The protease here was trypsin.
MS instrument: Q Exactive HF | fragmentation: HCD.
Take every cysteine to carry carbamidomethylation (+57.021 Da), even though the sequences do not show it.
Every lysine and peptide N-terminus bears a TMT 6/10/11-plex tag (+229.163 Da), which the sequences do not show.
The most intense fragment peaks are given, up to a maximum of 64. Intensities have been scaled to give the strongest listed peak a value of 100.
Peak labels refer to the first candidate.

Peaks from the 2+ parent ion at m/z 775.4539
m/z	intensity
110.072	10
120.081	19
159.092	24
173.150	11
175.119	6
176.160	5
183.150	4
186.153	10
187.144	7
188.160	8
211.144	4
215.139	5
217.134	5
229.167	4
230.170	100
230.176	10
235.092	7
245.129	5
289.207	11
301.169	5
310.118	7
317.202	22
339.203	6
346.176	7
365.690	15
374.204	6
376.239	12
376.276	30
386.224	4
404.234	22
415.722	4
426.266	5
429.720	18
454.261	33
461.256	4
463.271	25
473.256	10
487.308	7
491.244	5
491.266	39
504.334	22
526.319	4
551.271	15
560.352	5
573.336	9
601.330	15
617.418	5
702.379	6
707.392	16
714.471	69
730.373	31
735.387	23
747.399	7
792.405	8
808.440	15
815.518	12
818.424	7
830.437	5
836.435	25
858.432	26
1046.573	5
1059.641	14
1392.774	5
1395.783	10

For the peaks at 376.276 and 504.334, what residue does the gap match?
The difference is 128.058, which corresponds to glutamine (Q), residue mass 128.059.

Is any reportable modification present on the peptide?
No modification to report.

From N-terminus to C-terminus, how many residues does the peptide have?
Its length is 10 residues.

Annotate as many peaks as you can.
m/z 376.276: y1 +K
m/z 504.334: y2 +Q
m/z 617.418: y3 +L
m/z 714.471: y4 +P
m/z 815.518: y5 +T
m/z 1059.641: y7 +PF
m/z 317.202: b1 +S
m/z 404.234: b2 +S
m/z 491.266: b3 +S
m/z 735.387: b5 +PF
m/z 836.435: b6 +T
m/z 1046.573: b8 +PL
m/z 487.308: y2-NH3
m/z 386.224: b2-H2O
m/z 473.256: b3-H2O
m/z 818.424: b6-H2O
m/z 289.207: a1
m/z 376.239: a2
m/z 463.271: a3
m/z 707.392: a5
m/z 808.440: a6
m/z 183.150: int. PL-CO
m/z 211.144: int. PL
m/z 217.134: int. PF-CO
m/z 245.129: int. PF
m/z 339.203: int. PLQ
m/z 346.176: int. PFT
m/z 120.081: immonium F
m/z 230.170: cleaved tag

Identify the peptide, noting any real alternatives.
SSSPFTPLQK - 0.99

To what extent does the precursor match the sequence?
The error is +1.0 ppm relative to the theoretical m/z of 775.4531.

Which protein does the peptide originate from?
U3 small nucleolar RNA-associated protein 25 homolog (UTP25, Q68CQ4), residues 271 to 280.